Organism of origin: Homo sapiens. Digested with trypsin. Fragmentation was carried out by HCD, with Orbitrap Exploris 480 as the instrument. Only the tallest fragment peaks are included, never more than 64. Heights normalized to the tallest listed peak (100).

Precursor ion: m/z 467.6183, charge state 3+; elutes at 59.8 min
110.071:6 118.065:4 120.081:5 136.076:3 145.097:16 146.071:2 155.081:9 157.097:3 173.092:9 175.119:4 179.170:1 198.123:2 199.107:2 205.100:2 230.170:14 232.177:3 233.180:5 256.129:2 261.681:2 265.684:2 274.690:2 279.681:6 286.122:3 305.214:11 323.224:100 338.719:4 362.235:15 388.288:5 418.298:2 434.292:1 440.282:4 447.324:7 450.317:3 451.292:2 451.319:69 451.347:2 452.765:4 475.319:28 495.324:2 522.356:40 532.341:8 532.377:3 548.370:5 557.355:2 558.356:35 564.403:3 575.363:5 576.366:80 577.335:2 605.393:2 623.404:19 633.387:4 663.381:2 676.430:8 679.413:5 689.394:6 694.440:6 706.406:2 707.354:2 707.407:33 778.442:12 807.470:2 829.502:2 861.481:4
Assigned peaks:
  451.319 y1 +K(+304.21)
  522.356 y2 +A
  261.681 y2(2+)
  623.404 y3 +T
  694.440 y4 +A
  362.235 b1 +(+304.21)-G
  475.319 b2 +I
  576.366 b3 +T
  707.407 b4 +M
  778.442 b5 +A
  434.292 y1-NH3
  605.393 y3-H2O
  676.430 y4-H2O
  338.719 y4-H2O(2+)
  807.470 y5-H2O
  558.356 b3-H2O
  689.394 b4-H2O
  861.481 b6-H2O
  447.324 a2
  548.370 a3
  679.413 a4
  145.097 internal AT-CO
  155.081 internal AT-H2O
  173.092 internal AT
  305.214 tag ion
Call: (+304.21)-GITMATAK(+304.21) (near certain, 99%)
Modifications: a TMTpro tag on the N-terminus and a TMTpro tag on K8; Formula: C49[13C]14H111N11[15N]4O17S; Calculated monoisotopic mass: 1399.8354 Da; Mass error: -1.7 ppm; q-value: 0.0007